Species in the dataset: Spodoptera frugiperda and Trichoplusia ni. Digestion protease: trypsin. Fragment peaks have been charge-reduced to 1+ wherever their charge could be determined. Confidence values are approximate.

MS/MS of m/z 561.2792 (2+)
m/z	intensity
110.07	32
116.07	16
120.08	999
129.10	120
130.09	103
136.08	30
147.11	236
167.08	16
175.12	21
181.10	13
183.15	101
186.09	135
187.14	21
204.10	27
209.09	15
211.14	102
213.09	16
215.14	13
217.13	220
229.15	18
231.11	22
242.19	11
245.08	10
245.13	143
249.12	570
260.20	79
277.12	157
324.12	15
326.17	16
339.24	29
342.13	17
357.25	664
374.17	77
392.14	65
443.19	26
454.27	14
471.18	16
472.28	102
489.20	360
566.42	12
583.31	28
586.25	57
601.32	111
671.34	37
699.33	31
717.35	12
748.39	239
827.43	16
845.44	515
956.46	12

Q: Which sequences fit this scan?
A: FEPFEDPLK (confidence 99%)

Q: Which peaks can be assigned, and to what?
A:
m/z 120.08: F immonium
m/z 357.25: y(3)
m/z 249.12: a(2)
m/z 845.44: y(7)
m/z 489.20: internal PFED
m/z 748.39: y(6)
m/z 147.11: y(1)
m/z 217.13: internal PF-CO
m/z 277.12: b(2)
m/z 245.13: internal PF
m/z 129.10: y(1)-H2O
m/z 601.32: y(5)
m/z 130.09: y(1)-NH3
m/z 472.28: y(4)
m/z 211.14: internal PL
m/z 183.15: internal PL-CO
m/z 260.20: y(2)
m/z 374.17: b(3)
m/z 392.14: internal FED
m/z 586.25: internal PFEDP
m/z 699.33: internal PFEDPL
m/z 339.24: y(3)-H2O
m/z 583.31: y(5)-H2O
m/z 342.13: internal EDP
m/z 213.09: internal DP
m/z 326.17: internal DPL
m/z 827.43: y(7)-H2O
m/z 324.12: internal EDP-H2O
m/z 454.27: y(4)-H2O
m/z 956.46: y(8)-H2O
m/z 242.19: y(2)-H2O
m/z 245.08: internal ED

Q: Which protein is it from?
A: Tyrosine-protein phosphatase non-receptor type 9 (LOC118274090, A0A9R0ENS8, Spodoptera frugiperda), residues 78 to 86; it is shared, with other genes numbering 2.

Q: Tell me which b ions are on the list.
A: b2 and b3.

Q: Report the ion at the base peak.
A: You are looking at F immonium at m/z 120.08, which corresponds to the immonium ion of phenylalanine.

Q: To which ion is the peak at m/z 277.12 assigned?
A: It is b(2) at m/z 277.12: the first 2 residues (FE), charge 1+.